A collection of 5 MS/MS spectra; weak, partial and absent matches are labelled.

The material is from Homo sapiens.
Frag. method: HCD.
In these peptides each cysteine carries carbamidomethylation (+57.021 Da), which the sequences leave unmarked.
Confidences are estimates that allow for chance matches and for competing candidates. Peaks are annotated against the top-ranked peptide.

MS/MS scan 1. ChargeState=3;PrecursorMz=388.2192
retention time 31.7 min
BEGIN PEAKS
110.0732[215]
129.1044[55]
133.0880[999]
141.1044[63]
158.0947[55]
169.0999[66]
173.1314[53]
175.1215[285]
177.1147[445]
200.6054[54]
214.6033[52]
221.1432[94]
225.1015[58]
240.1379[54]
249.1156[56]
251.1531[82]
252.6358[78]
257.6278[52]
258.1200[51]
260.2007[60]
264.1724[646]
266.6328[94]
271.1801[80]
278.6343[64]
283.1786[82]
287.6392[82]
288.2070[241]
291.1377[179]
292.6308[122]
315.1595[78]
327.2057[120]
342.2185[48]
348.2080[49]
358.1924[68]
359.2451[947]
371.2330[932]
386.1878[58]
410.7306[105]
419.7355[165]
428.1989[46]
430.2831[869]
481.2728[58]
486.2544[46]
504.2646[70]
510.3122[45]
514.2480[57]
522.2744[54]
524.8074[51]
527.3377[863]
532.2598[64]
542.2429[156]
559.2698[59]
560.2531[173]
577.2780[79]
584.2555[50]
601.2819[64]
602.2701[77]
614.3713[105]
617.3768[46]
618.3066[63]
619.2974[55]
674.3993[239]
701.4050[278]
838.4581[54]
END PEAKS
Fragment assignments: 175.1215 [y1 +R] | 288.2070 [y2 +L] | 359.2451 [y3 +A] | 430.2831 [y4 +A] | 527.3377 [y5 +P] | 264.1724 [y5 2+] | 614.3713 [y6 +S] | 701.4050 [y7 +S] | 838.4581 [y8 +H] | 419.7355 [y8 2+] | 524.8074 [y10 2+ +PL] | 158.0947 [y1-NH3] | 271.1801 [y2-NH3] | 342.2185 [y3-NH3] | 510.3122 [y5-NH3] | 410.7306 [y8-H2O 2+] | 532.2598 [b5-NH3] | 266.6328 [b5-NH3 2+] | 618.3066 [b6-H2O] | 619.2974 [b6-NH3] | 486.2544 [b10-NH3 2+] | 141.1044 [int PA-CO] | 169.0999 [int PA] | 225.1015 [int HS] | 240.1379 [int PAA] | 251.1531 [int LH] | 348.2080 [int PLH] | 522.2744 [int PLHSS] | 110.0732 [H immonium]
Candidate peptides:
- NPLHSSPAALR (confident)

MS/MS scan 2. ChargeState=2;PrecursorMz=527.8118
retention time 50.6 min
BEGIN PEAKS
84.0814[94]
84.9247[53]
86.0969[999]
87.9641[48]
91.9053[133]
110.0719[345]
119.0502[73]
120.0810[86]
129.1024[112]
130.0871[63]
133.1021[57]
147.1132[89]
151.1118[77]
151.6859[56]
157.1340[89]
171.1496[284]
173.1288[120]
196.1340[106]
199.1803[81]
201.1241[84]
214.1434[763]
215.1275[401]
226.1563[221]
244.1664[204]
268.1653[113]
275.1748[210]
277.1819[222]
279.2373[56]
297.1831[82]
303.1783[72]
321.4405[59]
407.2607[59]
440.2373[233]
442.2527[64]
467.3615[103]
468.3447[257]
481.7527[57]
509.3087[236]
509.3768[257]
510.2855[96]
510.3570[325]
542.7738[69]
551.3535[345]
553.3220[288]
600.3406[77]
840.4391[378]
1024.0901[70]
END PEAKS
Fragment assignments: 147.1132 [y1 +K] | 277.1819 [y4 2+ +LHR] | 129.1024 [y1-H2O] | 130.0871 [y1-NH3] | 84.0814 [K-NH3 immonium] | 86.0969 [L/I immonium] | 110.0719 [H immonium]
Candidate peptides:
- LTWTLHRK (possible)

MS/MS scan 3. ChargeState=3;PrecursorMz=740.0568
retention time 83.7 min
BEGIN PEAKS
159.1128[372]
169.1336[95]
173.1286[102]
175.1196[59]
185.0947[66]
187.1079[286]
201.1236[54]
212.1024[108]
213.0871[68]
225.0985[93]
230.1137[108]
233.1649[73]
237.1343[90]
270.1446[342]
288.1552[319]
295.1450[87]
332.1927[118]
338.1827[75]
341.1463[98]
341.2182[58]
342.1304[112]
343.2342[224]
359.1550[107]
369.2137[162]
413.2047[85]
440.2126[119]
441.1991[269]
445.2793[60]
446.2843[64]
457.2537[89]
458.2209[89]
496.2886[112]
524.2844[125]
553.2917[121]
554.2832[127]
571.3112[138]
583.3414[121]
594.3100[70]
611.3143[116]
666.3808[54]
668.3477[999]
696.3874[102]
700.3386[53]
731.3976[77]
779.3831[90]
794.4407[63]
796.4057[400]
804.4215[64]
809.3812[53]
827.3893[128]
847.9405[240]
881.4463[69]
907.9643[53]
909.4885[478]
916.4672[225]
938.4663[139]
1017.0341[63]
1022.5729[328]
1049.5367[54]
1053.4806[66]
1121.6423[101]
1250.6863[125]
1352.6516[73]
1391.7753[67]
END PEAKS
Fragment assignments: 343.2342 [y3 +PVK] | 571.3112 [y5 +NN] | 583.3414 [y10 2+] | 1391.7753 [y12 +PE] | 696.3874 [y12 2+] | 804.4215 [y14 2+ +SE] | 847.9405 [y15 2+ +S] | 916.4672 [y16 2+ +H] | 187.1079 [b2 +SV] | 288.1552 [b3 +T] | 524.2844 [b5 +VH] | 611.3143 [b6 +S] | 827.3893 [b8 +SE] | 1053.4806 [b10 +PE] | 881.4463 [b16 2+] | 938.4663 [b17 2+ +N] | 907.9643 [y16-NH3 2+] | 270.1446 [b3-H2O] | 369.2137 [b4-H2O] | 809.3812 [b8-H2O] | 159.1128 [a2] | 496.2886 [a5] | 338.1827 [int TVH] | 341.1463 [int PEN]
Candidate peptides:
- SVTVHSSEPEVRIPENNPVK (confident)

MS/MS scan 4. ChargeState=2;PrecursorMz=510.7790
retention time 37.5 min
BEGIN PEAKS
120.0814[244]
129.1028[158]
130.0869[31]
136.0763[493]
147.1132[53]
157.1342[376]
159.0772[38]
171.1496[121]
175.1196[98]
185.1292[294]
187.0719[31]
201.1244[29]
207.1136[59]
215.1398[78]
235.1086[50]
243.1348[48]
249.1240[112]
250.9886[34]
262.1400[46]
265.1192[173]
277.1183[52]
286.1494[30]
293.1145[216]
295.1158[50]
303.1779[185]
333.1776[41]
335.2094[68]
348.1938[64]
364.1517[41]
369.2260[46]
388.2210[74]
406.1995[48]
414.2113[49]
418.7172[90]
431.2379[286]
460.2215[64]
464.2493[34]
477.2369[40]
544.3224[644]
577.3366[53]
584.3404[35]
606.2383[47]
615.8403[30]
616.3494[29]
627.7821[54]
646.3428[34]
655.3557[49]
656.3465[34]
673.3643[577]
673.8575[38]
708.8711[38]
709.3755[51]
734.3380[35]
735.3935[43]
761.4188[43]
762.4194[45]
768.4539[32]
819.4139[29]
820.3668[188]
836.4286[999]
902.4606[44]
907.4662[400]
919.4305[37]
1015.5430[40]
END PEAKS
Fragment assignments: 175.1196 [y1 +R] | 303.1779 [y3 +GA] | 431.2379 [y4 +Q] | 544.3224 [y5 +L] | 673.3643 [y6 +E] | 836.4286 [y7 +Y] | 418.7172 [y7 2+] | 907.4662 [y8 +A] | 185.1292 [b2 +LA] | 348.1938 [b3 +Y] | 477.2369 [b4 +E] | 286.1494 [y3-NH3] | 414.2113 [y4-NH3] | 655.3557 [y6-H2O] | 157.1342 [a2] | 207.1136 [int AY-CO] | 215.1398 [int EL-CO] | 235.1086 [int AY] | 243.1348 [int EL] | 265.1192 [int YE-CO] | 293.1145 [int YE] | 364.1517 [int AYE] | 406.1995 [int YEL] | 136.0763 [Y immonium]
Candidate peptides:
- LAYELQGAR (confident)

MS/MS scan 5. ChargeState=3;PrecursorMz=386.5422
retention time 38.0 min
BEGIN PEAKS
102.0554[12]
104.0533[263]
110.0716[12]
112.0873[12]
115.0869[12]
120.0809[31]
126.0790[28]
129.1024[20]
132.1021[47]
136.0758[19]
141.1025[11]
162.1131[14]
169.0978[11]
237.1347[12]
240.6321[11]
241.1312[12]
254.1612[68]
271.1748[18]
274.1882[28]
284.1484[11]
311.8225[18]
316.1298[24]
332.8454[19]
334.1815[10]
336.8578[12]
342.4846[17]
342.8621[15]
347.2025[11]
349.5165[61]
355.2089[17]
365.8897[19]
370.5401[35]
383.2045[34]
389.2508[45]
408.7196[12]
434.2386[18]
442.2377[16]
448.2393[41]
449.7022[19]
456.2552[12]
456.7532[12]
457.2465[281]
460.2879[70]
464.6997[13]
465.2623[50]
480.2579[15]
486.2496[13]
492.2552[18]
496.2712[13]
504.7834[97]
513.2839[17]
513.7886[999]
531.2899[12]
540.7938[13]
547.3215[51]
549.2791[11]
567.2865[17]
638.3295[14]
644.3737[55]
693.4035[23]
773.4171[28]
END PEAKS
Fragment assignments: 132.1021 [y1 +L] | 389.2508 [y3 +TR] | 460.2879 [y4 +A] | 547.3215 [y5 +S] | 644.3737 [y6 +P] | 773.4171 [y7 +Q[Deamidated]] | 465.2623 [y8 2+ +R] | 513.7886 [y9 2+ +P] | 342.8621 [y9 3+] | 271.1748 [y2-NH3] | 456.2552 [y8-H2O 2+] | 456.7532 [y8-NH3 2+] | 504.7834 [y9-H2O 2+] | 254.1612 [int PR] | 383.2045 [int PRQ[Deamidated]] | 480.2579 [int PRQ[Deamidated]P] | 567.2865 [int PRQ[Deamidated]PS] | 638.3295 [int PRQ[Deamidated]PSA] | 104.0533 [M immonium] | 112.0873 [R-NH3 immonium]
Candidate peptides:
- MPRQ[Deamidated]PSATRL (confident)